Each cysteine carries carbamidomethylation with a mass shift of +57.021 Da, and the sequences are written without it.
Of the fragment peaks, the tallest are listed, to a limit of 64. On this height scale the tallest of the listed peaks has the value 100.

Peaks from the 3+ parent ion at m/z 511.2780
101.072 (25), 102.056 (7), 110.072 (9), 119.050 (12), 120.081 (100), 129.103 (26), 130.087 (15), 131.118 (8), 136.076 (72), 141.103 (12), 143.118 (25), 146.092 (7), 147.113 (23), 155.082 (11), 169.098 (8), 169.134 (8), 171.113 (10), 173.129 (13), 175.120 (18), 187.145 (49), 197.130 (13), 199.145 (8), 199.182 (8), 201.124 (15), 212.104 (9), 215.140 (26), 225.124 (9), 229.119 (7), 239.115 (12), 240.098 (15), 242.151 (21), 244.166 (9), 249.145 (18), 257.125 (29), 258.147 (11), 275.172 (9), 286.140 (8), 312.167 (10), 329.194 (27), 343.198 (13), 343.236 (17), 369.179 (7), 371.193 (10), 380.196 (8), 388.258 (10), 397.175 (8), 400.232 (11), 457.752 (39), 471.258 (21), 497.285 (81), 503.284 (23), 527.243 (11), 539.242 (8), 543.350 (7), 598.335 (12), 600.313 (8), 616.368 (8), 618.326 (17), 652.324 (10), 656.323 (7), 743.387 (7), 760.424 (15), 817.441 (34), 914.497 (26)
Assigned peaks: 120.081 (imm F), 187.145 (a2), 457.752 (y9 2+), 817.441 (y8), 257.125 (int(QQ)), 914.497 (y9), 129.103 (y1-H2O), 215.140 (b2), 101.072 (imm Q), 147.113 (y1), 503.284 (y4), 471.258 (b4), 242.151 (int(LQ)), 618.326 (b5), 201.124 (int(SI)), 760.424 (y7), 130.087 (y1-NH3), 173.129 (int(SI-CO)), 197.130 (b2-H2O), 343.198 (b3), 258.147 (y2-NH3), 155.082 (int(PG)), 388.258 (y3), 212.104 (int(PGG)), 275.172 (y2), 600.313 (b5-H2O), 616.368 (y5), 229.119 (int(ID))
Shortlist:
  TLQQFPGGSIDLQK, probability 99%
Modified residues: none; Calculated mass: 1530.8042 Da; Precursor error: +5.2 ppm; Residues the ladder does not order: T1-L2, G8-S9

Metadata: Material from Homo sapiens was analysed. Sample details: material: colorectal tissue, microdissected cells (FFPE); clinical group: adenoma. The protease here was trypsin. The fragments were produced by HCD.